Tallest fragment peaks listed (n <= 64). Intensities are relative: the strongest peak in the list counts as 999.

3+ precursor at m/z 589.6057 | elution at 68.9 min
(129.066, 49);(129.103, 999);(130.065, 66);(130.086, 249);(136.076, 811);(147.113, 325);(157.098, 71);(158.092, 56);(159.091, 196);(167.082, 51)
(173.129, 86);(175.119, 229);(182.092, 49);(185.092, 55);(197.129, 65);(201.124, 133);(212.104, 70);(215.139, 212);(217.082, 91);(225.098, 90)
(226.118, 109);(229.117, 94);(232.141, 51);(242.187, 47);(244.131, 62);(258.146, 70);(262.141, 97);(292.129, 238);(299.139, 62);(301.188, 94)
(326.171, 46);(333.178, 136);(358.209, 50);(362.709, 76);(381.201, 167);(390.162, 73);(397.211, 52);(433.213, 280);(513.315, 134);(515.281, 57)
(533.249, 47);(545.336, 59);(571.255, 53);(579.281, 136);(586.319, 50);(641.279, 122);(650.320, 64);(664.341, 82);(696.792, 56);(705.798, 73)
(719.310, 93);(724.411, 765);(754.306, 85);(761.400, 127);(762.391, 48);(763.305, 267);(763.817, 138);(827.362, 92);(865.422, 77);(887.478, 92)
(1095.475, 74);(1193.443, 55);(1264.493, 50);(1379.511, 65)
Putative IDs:
  IKDEWDDFRNDADK, probability 99%
Formula: C76H111N21O28; Calculated mass: 1765.7907 Da; Intensity explained: 35%; Bonds covered: 9 of 13; Protein match: Rootletin-like coiled-coil domain-containing protein (lfi-1, A0A5E4LWV7); Residues: 1295-1308; Protein's organism: Caenorhabditis elegans; Order not fixed by the main ion series: F8-D11
Marked peaks:
- y1, 147.11
- y2, 262.14
- y3, 333.18
- y7, 865.42
- y7^2, 433.21
- y9, 1095.48
- y10^2, 641.28
- y11^2, 705.80
- y13^2, 827.36
- b2, 242.19
- y1-18, 129.10
- y1-17, 130.09
- y2-18, 244.13
- y11-18^2, 696.79
- y12-18^2, 754.31
- internal DFRN, 533.25
- Imm-W, 159.09

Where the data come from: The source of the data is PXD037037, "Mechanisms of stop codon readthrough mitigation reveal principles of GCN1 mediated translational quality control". Species listed for the study: Caenorhabditis elegans and Homo sapiens. Proteins were cut into peptides with trypsin. Note that the data were acquired on Q Exactive HF with HCD fragmentation.